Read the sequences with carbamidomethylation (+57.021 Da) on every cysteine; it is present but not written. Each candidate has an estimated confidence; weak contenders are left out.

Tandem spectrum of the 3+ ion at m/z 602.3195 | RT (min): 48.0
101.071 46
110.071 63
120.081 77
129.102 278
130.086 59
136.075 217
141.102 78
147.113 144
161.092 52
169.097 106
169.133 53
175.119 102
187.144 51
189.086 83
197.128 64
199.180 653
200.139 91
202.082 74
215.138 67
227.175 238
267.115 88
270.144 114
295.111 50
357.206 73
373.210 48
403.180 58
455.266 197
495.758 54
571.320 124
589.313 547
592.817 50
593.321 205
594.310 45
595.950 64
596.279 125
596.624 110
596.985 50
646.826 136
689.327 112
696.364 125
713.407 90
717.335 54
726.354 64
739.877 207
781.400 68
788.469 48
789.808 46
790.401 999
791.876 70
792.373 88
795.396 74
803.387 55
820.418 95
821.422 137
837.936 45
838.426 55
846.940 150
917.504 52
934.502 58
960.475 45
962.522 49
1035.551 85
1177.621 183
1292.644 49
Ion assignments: nothing assigned
Putative peptide: unassigned

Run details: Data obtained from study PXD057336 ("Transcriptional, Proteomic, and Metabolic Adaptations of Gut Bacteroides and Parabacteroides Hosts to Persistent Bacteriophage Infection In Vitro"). Protease used: trypsin. Instrument and fragmentation method: Orbitrap Exploris 480, HCD.